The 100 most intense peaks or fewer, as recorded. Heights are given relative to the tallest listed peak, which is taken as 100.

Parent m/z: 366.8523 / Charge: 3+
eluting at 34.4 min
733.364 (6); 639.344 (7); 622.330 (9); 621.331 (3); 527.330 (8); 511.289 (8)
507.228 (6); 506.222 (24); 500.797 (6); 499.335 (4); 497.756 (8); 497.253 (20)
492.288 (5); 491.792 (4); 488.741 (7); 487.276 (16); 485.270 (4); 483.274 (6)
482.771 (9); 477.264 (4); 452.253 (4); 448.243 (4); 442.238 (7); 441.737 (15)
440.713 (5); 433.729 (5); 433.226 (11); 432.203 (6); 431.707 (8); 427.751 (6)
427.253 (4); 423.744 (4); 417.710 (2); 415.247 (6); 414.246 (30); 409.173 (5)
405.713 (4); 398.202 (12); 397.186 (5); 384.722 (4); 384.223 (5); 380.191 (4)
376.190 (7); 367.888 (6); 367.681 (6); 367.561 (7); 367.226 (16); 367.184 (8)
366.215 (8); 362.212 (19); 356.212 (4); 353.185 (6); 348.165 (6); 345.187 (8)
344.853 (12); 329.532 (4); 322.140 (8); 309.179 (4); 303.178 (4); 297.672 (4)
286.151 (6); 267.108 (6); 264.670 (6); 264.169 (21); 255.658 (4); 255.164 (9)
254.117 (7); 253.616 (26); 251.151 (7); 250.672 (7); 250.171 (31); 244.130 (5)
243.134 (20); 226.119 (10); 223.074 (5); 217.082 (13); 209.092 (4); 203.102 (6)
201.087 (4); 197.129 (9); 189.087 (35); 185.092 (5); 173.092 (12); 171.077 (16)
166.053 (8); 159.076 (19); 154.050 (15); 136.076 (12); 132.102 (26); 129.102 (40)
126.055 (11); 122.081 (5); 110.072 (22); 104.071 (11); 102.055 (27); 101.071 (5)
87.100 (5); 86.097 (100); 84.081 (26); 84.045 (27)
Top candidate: SEDKQLHEL - secure
Elemental formula: C46H75N13O18 | Calculated monoisotopic mass: 1097.5353 Da | Error: -0.2 ppm | Intensity explained: 38% | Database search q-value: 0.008 | Measured neutral mass: 1097.535 Da
Fragment assignments: 84.045 Imm-E-H2O | 84.081 Imm-K-NH3 | 86.097 Imm-L/I | 87.100 Imm-L/I iso1 | 101.071 Imm-Q | 102.055 Imm-E | 110.072 Imm-H | 132.102 y1 | 189.087 a2 | 217.082 b2 | 243.134 y2-H2O | 380.191 y3-H2O | 384.223 y6 2+ | 384.722 y6 2+ iso1 | 398.202 y3 | 433.226 y7-NH3 2+ | 433.729 y7-NH3 2+ iso1 | 441.737 y7 2+ | 442.238 y7 2+ iso1 | 485.270 int(DKQL) | 497.253 y8-H2O 2+ | 497.756 y8-H2O 2+ iso1 | 511.289 y4 | 621.331 y5-H2O | 639.344 y5

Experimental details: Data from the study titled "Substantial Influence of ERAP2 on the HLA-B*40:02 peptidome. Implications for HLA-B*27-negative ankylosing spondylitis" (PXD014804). Sample source (organism): Homo sapiens. Conditions of this sample: strain: HMy2.C1R transfected with HLA-B*40:02; material: B lymphoblastoid cells; extract: HLA class I-bound peptides (W6/32 immunoaffinity, acid elution). The samples were not digested with a protease. The spectra come from Q Exactive, and fragmentation was by HCD.